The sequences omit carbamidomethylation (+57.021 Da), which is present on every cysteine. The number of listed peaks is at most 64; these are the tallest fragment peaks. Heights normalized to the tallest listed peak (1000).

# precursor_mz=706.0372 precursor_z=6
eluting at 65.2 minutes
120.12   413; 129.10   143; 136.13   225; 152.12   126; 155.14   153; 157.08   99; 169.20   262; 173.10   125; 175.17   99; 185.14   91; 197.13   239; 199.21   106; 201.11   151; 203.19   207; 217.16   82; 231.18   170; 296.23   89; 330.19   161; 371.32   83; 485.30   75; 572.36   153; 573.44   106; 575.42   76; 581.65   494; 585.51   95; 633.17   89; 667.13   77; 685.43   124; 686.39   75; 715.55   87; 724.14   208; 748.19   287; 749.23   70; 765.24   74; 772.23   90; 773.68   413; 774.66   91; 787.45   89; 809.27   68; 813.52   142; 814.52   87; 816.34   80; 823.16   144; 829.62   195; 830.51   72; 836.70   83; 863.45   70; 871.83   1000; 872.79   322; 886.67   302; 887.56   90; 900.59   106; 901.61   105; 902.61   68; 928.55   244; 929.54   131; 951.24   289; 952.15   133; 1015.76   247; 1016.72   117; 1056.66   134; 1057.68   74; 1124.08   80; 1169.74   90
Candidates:
1) VMVTSHLGRPTEGEYNEEFSLLPVVNYLKDKLSNPVR - very strong, 99%
Precursor error: +0.3 ppm | Cleavages seen: 20 of 36 | Organism: Escherichia coli | Measured neutral mass: 4230.180 Da | Order not shown by the fragments: V1-M2, T4-E14, E18-L22, P35-V36
Identified fragments: 120.12 = immonium F, 136.13 = immonium Y, 175.17 = y1, 203.19 = a2, 231.18 = b2, 330.19 = b3, 371.32 = y3, 485.30 = y4, 572.36 = y5, 585.51 = y10++, 667.13 = y11++, 685.43 = y6, 724.14 = y12++, 748.19 = b14++, 773.68 = y13++, 813.52 = y7, 814.52 = y7 13C, 823.16 = y14++, 829.62 = b15++, 863.45 = b23+++, 871.83 = y15++, 886.67 = b16++, 928.55 = y8, 929.54 = y8 13C, 951.24 = b17++, 1056.66 = y9, 1057.68 = y9 13C, 1169.74 = y10

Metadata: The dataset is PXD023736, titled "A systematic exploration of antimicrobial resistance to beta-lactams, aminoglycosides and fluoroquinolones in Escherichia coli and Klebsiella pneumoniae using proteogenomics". Derived from Escherichia coli. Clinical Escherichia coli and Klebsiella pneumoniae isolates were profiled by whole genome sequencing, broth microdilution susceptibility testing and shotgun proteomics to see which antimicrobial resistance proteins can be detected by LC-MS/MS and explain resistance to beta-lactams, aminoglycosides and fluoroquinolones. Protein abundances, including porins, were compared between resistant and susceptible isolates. Sample conditions: material: cell pellet; medium: Mueller-Hinton II broth; time: overnight culture. Digestion was done with trypsin. Peptides were fragmented with HCD and the spectra were recorded on Orbitrap Fusion Lumos. The fragment scans are low resolution (about ±0.5 m/z).